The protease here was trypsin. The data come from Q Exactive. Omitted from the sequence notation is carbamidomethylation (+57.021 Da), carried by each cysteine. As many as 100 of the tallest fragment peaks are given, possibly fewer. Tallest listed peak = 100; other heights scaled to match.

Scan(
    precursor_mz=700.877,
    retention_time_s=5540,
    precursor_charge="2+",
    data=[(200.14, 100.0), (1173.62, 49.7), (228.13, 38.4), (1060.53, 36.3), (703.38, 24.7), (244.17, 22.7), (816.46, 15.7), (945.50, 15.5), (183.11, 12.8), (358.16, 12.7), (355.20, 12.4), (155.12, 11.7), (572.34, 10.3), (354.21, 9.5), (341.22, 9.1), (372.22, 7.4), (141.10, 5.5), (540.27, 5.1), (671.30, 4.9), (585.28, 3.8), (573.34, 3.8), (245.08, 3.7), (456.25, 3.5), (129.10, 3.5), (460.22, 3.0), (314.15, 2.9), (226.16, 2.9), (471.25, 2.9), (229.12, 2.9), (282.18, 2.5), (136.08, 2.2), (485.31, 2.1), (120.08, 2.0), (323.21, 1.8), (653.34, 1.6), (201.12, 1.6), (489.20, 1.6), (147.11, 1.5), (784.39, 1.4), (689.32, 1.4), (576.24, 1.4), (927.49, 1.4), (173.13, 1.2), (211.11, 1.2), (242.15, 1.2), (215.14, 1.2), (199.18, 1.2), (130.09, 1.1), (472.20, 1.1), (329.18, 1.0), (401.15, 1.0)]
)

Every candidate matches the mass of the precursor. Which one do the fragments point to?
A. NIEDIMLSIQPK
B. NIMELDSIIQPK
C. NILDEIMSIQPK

Best fit: C
Matched fragment ions of the b and y series: 10 for A, 6 for B and 14 for C.

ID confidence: near certain
Assignments: 200.14 (a2), 1173.62 (y10), 228.13 (b2), 1060.53 (y9), 703.38 (y6), 244.17 (y2), 816.46 (y7), 945.50 (y8), 183.11 (internal SI-H2O), 358.16 (internal LDE), 355.20 (y3-NH3), 572.34 (y5), 354.21 (y3-H2O), 341.22 (b3), 372.22 (y3), 585.28 (b5), 245.08 (internal DE), 456.25 (b4), 129.10 (y1-H2O), 460.22 (internal MSIQ), 226.16 (y2-H2O), 471.25 (internal ILDE), 229.12 (internal LD), 485.31 (y4), 323.21 (b3-H2O), 201.12 (internal SI), 489.20 (internal DEIM), 147.11 (y1), 927.49 (y8-H2O), 173.13 (internal SI-CO), 211.11 (b2-NH3), 242.15 (internal IQ), 130.09 (y1-NH3), 329.18 (internal SIQ)